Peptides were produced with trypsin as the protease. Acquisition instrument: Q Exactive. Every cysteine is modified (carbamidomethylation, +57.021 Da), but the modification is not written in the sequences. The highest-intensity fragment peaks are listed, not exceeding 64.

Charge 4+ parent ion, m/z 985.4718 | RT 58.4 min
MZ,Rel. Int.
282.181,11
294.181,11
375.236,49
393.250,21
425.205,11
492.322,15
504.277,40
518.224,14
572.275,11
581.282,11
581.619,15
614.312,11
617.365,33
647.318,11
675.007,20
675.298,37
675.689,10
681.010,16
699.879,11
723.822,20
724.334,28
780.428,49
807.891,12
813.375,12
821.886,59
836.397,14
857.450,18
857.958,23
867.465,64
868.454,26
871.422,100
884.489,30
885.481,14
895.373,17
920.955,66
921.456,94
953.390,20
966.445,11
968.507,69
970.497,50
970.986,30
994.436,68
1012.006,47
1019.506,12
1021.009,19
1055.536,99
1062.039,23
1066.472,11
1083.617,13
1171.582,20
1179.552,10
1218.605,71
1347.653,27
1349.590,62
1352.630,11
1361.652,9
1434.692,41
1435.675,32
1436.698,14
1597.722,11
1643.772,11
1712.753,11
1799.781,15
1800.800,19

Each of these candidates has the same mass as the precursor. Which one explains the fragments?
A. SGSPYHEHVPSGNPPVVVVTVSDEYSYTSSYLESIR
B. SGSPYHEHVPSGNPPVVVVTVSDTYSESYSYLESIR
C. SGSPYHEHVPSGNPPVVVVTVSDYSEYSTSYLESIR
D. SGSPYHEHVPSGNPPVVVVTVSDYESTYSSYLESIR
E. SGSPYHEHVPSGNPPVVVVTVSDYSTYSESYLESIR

Select C (SGSPYHEHVPSGNPPVVVVTVSDYSEYSTSYLESIR).

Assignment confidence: confident, 99%
Fragment ions:
871.42 b17++
1055.54 y9
921.46 b18++ 13C
1218.61 y10
968.51 y8
994.44 b9
920.96 b18++
867.47 y7
1349.59 b13
821.89 b16++
970.50 b19++
375.24 y3
780.43 y6
1012.01 b20-H2O++
1434.69 y12
504.28 y4
675.30 b13++
617.37 y5
1347.65 y11
1062.04 b21-NH3++
393.25 int. PPVV
1171.58 b23++
723.82 b14++
1021.01 b20++
895.37 b8
681.01 b20+++
581.62 b17+++ 13C
1799.78 y15
492.32 int. PPVVV
813.38 b16-NH3++
1712.75 y14
614.31 b18+++
1352.63 b26-NH3++
647.32 b19+++
581.28 b17+++
294.18 int. PPV
966.45 a9
1597.72 y13